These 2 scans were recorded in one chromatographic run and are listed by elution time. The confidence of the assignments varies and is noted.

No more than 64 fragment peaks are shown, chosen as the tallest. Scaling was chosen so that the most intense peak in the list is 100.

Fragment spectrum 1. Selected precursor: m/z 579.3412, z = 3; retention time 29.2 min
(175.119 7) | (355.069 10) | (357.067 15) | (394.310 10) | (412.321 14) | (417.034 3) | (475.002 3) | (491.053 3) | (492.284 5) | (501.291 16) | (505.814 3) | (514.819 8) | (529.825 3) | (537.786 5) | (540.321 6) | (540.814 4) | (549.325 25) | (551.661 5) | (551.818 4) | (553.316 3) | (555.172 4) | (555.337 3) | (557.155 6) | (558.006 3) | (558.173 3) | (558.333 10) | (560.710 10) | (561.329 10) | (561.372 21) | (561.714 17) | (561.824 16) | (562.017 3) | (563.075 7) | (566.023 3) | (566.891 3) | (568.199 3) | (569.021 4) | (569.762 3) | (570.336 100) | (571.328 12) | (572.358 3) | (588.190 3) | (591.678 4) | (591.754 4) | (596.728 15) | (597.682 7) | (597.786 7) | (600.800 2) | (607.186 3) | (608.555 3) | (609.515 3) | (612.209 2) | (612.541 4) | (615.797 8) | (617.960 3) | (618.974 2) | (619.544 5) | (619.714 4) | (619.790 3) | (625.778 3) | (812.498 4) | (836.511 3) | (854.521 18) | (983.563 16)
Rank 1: RLPPYRYRFRRR
Confidence: toss-up
Fragment assignments: 175.119 y1; 551.818 b8^2+; 555.337 y7^2+

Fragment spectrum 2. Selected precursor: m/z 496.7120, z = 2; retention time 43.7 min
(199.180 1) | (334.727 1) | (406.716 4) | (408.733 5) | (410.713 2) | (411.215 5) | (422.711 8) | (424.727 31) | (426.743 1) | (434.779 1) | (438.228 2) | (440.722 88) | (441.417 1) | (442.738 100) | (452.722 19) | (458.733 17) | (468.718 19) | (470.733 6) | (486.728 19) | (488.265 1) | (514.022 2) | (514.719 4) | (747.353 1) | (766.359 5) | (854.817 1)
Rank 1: no confident match

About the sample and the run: Sample: Homo sapiens. HLA ligandomics of clear cell renal cell carcinoma tumors, paired non-tumor kidney tissue and benign tissues was used to find tumor-exclusive HLA-presented peptides. These were intersected with ccRCC-enriched pathway genes from transcriptomics to propose immunotherapy targets. Conditions of this sample: material: tumor tissue; clinical group: clear cell renal cell carcinoma; extract: HLA class I peptides (W6/32 immunoprecipitation). The peptides were analyzed without enzymatic digestion. Setup: LTQ Orbitrap, CID.